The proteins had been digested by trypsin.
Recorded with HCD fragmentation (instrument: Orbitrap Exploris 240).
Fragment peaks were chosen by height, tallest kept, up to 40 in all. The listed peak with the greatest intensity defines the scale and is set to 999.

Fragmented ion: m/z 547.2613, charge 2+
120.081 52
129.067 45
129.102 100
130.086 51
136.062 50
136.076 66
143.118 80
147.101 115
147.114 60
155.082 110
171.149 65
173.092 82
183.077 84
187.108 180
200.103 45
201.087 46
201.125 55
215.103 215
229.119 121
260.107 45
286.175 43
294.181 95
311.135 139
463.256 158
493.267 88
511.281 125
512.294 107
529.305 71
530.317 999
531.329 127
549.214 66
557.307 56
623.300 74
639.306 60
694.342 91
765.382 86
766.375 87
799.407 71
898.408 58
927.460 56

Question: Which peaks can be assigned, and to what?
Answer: 147.114 (y(1)) | 294.181 (y(2)) | 623.300 (y(5)) | 694.342 (y(6)) | 765.382 (y(7)) | 201.087 (b(2)) | 129.102 (y(1)-H2O) | 130.086 (y(1)-NH3) | 183.077 (b(2)-H2O) | 311.135 (b(3)-H2O) | 173.092 (a(2)) | 120.081 (imm(F))

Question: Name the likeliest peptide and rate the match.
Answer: EAQAAAEEFK, 0.99

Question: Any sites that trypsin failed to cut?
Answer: No.